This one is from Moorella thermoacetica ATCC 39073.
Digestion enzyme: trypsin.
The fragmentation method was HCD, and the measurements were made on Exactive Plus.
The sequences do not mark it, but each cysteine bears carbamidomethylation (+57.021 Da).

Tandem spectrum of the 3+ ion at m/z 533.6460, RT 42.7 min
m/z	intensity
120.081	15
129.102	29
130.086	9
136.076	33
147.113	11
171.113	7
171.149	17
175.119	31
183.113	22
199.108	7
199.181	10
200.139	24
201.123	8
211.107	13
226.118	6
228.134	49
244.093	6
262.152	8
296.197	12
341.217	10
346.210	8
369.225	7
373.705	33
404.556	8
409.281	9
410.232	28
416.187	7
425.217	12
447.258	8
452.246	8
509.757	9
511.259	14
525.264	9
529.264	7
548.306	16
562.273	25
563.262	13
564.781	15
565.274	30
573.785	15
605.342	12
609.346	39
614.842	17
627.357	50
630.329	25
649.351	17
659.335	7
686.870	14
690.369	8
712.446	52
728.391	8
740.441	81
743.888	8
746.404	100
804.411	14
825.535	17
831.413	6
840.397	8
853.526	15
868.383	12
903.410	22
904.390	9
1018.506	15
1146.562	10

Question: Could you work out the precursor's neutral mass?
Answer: 1597.916 Da; that is (m/z − 1.00728) times 3.

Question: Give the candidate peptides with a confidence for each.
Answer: ARAGALSIIPTTTGAAK
Posterior probability: 99%

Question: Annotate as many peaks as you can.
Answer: 147.113 is y1, 346.210 is y4, 447.258 is y5, 548.306 is y6, 649.351 is y7, 746.404 is y8, 373.705 is y8(2+), 627.357 is b7, 740.441 is b8, 853.526 is b9, 129.102 is y1-H2O, 130.086 is y1-NH3, 200.139 is y2-H2O, 201.123 is y2-NH3, 728.391 is y8-H2O, 262.152 is b6-NH3(2+), 609.346 is b7-H2O, 712.446 is a8, 825.535 is a9, 529.264 is internal-PTTTGA
Further peaks fit a co-eluting peptide: LNLLQDVNKHYSR, charge 3, m/z 533.96; its peaks: 175.119 is y1, 228.134 is b2, 341.217 is b3, 425.217 is y3, 562.273 is y4, 690.369 is y5, 804.411 is y6, 1018.506 is y8, 1146.562 is y9